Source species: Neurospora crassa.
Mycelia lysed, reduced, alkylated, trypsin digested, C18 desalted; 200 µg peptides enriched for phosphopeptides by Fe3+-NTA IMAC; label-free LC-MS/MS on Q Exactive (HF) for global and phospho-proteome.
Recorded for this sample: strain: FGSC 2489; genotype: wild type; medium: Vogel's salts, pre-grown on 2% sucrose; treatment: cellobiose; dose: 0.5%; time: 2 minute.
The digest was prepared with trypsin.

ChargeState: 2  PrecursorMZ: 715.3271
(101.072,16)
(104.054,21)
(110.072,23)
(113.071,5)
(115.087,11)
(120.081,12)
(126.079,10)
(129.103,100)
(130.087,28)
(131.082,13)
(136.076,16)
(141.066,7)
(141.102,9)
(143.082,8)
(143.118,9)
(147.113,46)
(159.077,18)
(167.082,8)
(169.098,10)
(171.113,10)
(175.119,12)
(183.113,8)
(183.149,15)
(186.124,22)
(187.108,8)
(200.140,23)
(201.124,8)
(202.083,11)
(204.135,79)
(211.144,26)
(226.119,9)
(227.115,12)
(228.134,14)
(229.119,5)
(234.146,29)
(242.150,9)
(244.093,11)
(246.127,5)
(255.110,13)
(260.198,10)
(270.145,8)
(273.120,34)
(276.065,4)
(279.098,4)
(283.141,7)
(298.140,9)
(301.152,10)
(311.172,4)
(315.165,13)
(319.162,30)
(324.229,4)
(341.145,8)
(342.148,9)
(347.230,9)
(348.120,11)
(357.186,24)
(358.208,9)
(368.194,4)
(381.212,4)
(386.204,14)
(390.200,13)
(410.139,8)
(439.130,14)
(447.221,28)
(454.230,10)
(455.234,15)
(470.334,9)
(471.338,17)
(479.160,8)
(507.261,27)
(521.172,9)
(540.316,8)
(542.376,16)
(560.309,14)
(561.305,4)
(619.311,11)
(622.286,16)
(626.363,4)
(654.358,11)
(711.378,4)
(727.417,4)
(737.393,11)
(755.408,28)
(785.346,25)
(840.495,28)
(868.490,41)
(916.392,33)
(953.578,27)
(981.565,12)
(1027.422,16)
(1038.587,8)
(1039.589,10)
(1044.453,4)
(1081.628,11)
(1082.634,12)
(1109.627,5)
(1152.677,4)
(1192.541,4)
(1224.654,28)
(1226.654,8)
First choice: ASNLQMYDC(+57.02)ISK, 99%
Modified residues: carbamidomethylation on C9; Elemental formula: C59H96N16O21S2; Error: +1.3 ppm; Explained intensity: 36%
Assignments: 101.072 Imm-Q, 104.054 Imm-M, 129.103 y1-H2O, 130.087 y1-NH3, 131.082 a2, 136.076 Imm-Y, 141.066 b2-H2O, 147.113 y1, 159.077 b2, 234.146 y2, 255.110 b3-H2O, 273.120 b3, 315.165 int SNL, 347.230 y3, 358.208 a4, 368.194 b4-H2O, 386.204 b4, 410.139 int MYD, 439.130 int YDC(+57.02), 507.261 y4, 622.286 y5, 785.346 y6, 916.392 y7, 1027.422 y8-NH3, 1044.453 y8